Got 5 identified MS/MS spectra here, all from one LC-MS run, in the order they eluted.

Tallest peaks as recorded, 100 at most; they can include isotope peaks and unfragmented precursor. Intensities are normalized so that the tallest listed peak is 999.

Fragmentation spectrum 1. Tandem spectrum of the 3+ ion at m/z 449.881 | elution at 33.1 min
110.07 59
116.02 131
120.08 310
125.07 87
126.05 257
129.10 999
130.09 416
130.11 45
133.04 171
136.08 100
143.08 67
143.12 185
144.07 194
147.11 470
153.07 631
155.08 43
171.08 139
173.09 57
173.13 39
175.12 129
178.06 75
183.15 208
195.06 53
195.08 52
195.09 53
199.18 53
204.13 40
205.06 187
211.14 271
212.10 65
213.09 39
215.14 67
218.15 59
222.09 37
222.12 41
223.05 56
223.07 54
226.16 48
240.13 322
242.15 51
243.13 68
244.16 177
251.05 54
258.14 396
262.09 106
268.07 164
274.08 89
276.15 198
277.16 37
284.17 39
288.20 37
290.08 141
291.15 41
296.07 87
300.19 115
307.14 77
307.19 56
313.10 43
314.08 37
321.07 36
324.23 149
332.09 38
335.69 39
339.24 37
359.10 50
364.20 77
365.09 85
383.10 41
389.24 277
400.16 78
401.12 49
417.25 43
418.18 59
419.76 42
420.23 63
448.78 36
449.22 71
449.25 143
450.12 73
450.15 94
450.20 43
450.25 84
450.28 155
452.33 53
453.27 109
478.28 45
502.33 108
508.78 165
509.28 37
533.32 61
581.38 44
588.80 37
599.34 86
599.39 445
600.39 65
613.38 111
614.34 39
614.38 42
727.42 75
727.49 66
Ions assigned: y1 +K 147.11, y2 +E 276.15, y3 +L 389.24, y4 +L 502.33, y5 +P 599.39, y5++ 300.19, y8++ +C[Carbamidomethyl]EK 508.78, y9++ +C[Carbamidomethyl] 588.80, b2 +[Acetyl]-EC[Carbamidomethyl] 332.09, y1-H2O 129.10, y1-NH3 130.09, y2-H2O 258.14, y5-H2O 581.38, y7-H2O++ 419.76, b2-H2O 314.08, a1 144.07, internal PLL 324.23, internal KPL 339.24, internal C[Carbamidomethyl]EK-H2O 400.16, internal C[Carbamidomethyl]EK 418.18, internal C[Carbamidomethyl]C[Carbamidomethyl]E 450.12, internal KPLL 452.33, internal PLLE 453.27, immonium C(cam) 133.04, y1-H2O iso1 130.11, y2 iso1 277.16, y8++ iso1 509.28, y5 iso1 600.39
Match: [Acetyl]-EC[Carbamidomethyl]C[Carbamidomethyl]EKPLLEK (near certain)
Calculated monoisotopic mass: 1346.6210 Da; Observed mass: 1346.621 Da

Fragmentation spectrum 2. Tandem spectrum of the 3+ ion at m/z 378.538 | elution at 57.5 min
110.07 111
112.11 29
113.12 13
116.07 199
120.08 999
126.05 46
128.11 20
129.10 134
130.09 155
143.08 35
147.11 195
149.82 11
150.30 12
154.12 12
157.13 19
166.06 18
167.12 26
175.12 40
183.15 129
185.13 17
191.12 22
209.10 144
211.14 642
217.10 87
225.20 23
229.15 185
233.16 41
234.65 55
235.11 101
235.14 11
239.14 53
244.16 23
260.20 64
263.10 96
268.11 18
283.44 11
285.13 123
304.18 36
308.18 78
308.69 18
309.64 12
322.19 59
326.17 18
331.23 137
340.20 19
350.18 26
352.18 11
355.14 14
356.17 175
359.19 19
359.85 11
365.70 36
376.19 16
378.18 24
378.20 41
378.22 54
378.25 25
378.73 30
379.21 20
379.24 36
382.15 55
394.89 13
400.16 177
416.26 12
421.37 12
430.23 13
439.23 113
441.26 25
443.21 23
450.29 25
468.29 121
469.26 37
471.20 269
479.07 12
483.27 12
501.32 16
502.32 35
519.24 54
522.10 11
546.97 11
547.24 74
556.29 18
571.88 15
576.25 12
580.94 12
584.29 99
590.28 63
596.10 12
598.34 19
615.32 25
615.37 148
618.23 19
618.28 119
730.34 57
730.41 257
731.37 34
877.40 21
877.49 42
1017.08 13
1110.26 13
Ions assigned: y1 +K 147.11, y2 +I 260.20, y3 +A 331.23, y4 +H 468.29, y4++ 234.65, y5++ +F 308.18, y6++ +D 365.70, y7++ +F 439.23, b4 519.24, y1-H2O 129.10, y1-NH3 130.09, y7-H2O++ 430.23, b2-H2O 239.14, a1 116.07, a2 229.15, internal AI-CO 157.13, internal AI 185.13, internal HA 209.10, internal FD-CO 235.11, internal FD 263.10, internal FH 285.13, internal HAI 322.19, internal FHA 356.17, internal IFD 376.19, internal DFH 400.16, internal DFHA 471.20, immonium H 110.07, immonium F 120.08, y5++ iso1 308.69
Match: [Acetyl]-TIFDFHAIK (near certain)
Calculated monoisotopic mass: 1132.5917 Da; Observed mass: 1132.592 Da

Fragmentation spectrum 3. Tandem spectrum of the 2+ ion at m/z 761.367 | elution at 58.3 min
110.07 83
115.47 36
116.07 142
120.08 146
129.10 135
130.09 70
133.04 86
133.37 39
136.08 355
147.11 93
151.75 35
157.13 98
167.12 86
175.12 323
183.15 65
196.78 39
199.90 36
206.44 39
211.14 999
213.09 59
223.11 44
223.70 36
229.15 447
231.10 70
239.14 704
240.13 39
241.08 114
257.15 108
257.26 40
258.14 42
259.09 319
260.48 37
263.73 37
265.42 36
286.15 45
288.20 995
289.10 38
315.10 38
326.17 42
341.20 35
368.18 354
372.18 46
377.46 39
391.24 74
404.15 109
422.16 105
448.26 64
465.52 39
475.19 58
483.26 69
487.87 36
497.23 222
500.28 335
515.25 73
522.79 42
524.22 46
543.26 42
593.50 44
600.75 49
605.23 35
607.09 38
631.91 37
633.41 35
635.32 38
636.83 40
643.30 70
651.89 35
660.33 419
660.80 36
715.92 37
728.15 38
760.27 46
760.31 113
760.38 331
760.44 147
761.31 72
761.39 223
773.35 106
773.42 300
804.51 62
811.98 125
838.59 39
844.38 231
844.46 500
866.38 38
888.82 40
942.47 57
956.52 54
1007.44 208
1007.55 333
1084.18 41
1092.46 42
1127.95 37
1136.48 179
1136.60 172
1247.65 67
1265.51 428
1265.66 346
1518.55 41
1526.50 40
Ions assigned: y1 +R 175.12, y2 +L 288.20, y4 +PD 500.28, b2 +[Acetyl]-TI 257.15, y4-NH3 483.26, b2-H2O 239.14, b3-H2O 368.18, b4-H2O 497.23, a1 116.07, a2 229.15, internal PDL 326.17, internal IEE 372.18, immonium C(cam) 133.04, immonium Y 136.08
Match: [Acetyl]-TIEEYAIC[Carbamidomethyl]PDLR (very likely)
Calculated monoisotopic mass: 1520.7181 Da; Observed mass: 1520.719 Da

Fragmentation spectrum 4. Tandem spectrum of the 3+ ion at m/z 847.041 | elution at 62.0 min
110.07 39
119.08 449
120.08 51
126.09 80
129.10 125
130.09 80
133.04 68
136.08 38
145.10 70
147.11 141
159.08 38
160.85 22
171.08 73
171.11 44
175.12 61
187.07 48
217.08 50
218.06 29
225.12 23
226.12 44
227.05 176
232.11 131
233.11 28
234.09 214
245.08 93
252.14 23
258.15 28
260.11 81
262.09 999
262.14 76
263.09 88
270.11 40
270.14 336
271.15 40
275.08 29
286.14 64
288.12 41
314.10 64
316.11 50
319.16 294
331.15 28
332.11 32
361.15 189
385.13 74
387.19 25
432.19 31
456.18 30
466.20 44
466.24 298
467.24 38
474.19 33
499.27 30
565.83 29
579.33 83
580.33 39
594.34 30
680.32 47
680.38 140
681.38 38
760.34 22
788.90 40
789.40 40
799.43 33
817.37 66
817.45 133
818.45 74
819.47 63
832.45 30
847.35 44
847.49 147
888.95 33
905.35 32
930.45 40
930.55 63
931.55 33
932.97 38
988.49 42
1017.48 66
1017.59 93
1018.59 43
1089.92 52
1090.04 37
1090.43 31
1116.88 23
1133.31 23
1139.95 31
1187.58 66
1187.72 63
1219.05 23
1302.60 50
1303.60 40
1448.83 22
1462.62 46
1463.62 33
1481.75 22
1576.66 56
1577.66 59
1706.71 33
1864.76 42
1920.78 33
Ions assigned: y1 +K 147.11, y2 +D 262.14, y3 +G 319.16, b2 +TC[Carbamidomethyl] 262.09, b3 +V 361.15, b4 +A 432.19, y1-H2O 129.10, y1-NH3 130.09, a2 234.09, internal ESA-H2O 270.11, internal VAD 286.14, internal ESA 288.12, internal DES-H2O 314.10, internal ADE 316.11, internal C[Carbamidomethyl]VA 331.15, internal DES 332.11, immonium H 110.07, immonium F 120.08, immonium K(ac)-NH3 126.09, immonium C(cam) 133.04, b2 iso1 263.09
Match: TC[Carbamidomethyl]VADESAENC[Carbamidomethyl]DK[Acetyl]SLHTLFGDK (very likely)
Calculated monoisotopic mass: 2538.1003 Da; Observed mass: 2538.101 Da

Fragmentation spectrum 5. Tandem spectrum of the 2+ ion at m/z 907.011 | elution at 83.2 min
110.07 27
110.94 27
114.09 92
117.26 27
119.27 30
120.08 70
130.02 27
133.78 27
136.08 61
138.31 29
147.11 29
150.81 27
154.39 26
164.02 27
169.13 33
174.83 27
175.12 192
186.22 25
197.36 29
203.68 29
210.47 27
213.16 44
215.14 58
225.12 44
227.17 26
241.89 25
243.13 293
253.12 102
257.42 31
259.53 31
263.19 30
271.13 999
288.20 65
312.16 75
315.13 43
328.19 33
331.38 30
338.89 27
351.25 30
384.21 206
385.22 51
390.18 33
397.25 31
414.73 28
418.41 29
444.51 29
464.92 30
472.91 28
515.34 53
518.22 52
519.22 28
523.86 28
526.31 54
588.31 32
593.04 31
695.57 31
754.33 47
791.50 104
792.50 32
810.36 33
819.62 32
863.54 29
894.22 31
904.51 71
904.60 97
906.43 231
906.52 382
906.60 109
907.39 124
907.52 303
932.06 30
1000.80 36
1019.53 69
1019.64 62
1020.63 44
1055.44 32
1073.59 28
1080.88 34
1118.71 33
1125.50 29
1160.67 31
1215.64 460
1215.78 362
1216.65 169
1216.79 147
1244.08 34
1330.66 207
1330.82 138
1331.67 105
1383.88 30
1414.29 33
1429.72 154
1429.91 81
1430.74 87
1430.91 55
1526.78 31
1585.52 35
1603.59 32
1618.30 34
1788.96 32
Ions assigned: y1 +R 175.12, y2 +L 288.20, b2 +[Acetyl]-VE 271.13, b3 +I 384.21, b2-H2O 253.12, a1 114.09, a2 243.13, internal VDP 312.16, internal IVD 328.19, immonium Y 136.08, b3 iso1 385.22
Match: [Acetyl]-VEIVDPVDIYLNLLR (very likely)
Calculated monoisotopic mass: 1812.0033 Da; Observed mass: 1812.007 Da

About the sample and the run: Species: Homo sapiens. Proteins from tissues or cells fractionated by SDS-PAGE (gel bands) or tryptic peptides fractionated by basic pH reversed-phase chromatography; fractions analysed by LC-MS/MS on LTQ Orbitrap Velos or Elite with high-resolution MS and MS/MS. Conditions of this sample: clinical group: histologically normal; time: adult; material: colon; extract: SDS-PAGE gel protein fractionation; method: gel fractionation, LTQ Orbitrap Elite; fraction: 13. Peptides were produced with trypsin as the protease. MS2 fragmentation method: HCD.